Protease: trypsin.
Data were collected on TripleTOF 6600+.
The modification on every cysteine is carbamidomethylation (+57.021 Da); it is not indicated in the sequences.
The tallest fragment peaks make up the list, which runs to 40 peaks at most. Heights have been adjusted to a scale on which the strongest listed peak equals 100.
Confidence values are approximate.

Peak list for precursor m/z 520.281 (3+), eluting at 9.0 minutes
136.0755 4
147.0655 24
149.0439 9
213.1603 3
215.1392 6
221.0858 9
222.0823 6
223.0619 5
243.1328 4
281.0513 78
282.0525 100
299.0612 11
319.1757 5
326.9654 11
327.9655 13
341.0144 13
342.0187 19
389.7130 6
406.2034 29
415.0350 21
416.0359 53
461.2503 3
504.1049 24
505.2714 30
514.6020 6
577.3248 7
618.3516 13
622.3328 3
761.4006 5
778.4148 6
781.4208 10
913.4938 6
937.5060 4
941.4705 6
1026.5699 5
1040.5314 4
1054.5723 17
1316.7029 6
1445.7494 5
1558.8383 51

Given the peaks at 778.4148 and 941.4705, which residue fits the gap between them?
Taking the difference yields 163.0557, in agreement with tyrosine (Y), residue mass 163.0633.

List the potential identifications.
LEKNHGVYLVSSGR - 99%

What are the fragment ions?
- y3 +SGR, 319.1757
- y4 +S, 406.2034
- y5 +V, 505.2714
- y6 +L, 618.3516
- y7 +Y, 781.4208
- y9 +GV, 937.5060
- y12 +KNH, 1316.7029
- y13 +E, 1445.7494
- b2 +LE, 243.1328
- b5 +KNH, 622.3328
- b7 +GV, 778.4148
- b7++, 389.7130
- b8 +Y, 941.4705
- b9 +L, 1054.5723
- b10++ +V, 577.3248
- b7-NH3, 761.4006
- a2, 215.1392
- a9, 1026.5699
- prec-NH3+++, 514.6020
- prec, 1558.8383
- immonium Y, 136.0755

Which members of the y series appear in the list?
y3, y4, y5, y6, y7, y9, y12 and y13.

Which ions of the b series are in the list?
b2, b5, b7, b8, b9 and b10.